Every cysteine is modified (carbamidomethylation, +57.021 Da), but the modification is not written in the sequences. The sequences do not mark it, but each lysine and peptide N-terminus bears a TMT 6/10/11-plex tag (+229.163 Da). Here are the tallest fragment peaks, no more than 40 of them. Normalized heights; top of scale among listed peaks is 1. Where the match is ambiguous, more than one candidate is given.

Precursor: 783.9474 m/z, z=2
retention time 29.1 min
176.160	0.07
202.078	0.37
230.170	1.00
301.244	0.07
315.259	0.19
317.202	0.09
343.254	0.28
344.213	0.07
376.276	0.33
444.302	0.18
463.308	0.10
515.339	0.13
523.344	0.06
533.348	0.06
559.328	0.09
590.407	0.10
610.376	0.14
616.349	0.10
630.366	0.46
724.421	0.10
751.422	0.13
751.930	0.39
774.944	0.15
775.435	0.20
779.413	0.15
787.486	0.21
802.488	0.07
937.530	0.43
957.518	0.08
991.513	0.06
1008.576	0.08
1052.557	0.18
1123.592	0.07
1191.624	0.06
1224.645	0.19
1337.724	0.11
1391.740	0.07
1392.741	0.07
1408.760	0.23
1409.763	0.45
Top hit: ITAN[+0.9840]GGVNSFK (0.99)
Mods: deamidation on N4
Molecular formula: C64[13C]8H117N15[15N]2O21
Monoisotopic mass: 1565.8819 Da
Backbone bonds with an ion: 8 of 10
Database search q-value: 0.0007
Order not fixed by the main ion series: G5-V7
Annotation: {"230.170": "whole tag", "315.259": "a1", "343.254": "b1", "376.276": "y1", "444.302": "b2", "515.339": "b3", "523.344": "y2", "610.376": "y3", "630.366": "b4", "724.421": "y4", "774.944": "p-H2O^2", "775.435": "p-NH3^2", "937.530": "y7", "957.518": "b8", "1052.557": "y8", "1123.592": "y9", "1191.624": "b10", "1224.645": "y10"}

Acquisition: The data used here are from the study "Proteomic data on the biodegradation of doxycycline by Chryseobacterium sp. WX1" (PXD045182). The sample under study is from Chryseobacterium sp. P567. Enzyme used for proteolysis: trypsin. MS2 spectra: HCD, acquired on Orbitrap Exploris 480.